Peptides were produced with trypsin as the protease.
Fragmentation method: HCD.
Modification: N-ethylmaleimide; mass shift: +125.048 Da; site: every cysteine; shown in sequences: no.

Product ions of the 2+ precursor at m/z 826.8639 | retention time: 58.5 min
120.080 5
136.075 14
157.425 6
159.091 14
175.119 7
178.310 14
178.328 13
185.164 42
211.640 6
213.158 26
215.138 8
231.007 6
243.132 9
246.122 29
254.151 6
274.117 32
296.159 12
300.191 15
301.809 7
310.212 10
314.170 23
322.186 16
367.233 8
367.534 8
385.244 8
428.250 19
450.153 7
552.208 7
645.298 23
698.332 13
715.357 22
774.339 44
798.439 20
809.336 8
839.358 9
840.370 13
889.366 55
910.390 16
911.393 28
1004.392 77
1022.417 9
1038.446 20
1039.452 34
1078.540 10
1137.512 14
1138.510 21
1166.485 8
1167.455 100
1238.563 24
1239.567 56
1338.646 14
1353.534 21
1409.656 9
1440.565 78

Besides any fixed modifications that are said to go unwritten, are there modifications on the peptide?
Yes, deamidation on N7.

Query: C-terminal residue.
Arginine, written R.

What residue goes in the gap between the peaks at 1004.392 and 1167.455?
Observed difference: 163.063. Matching residue: tyrosine (Y). Residue mass: 163.063.

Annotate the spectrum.
175.119 [y1]; 645.298 [y5]; 774.339 [y6]; 889.366 [y7]; 1004.392 [y8]; 1167.455 [y9]; 1353.534 [y10]; 1440.565 [y11]; 213.158 [b2]; 300.191 [b3]; 185.164 [a2]; 246.122 [int(SW-CO)]; 274.117 [int(SW)]; 552.208 [int(SWYD)]; 136.075 [immonium Y]; 159.091 [immonium W]

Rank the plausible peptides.
  LVSWYDN(deam)EYGYSR: almost certain

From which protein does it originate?
Glyceraldehyde-3-phosphate dehydrogenase (FGENESH: predicted gene_13.158, A0A0K3CP51, Rhodotorula toruloides), residues 265 to 277.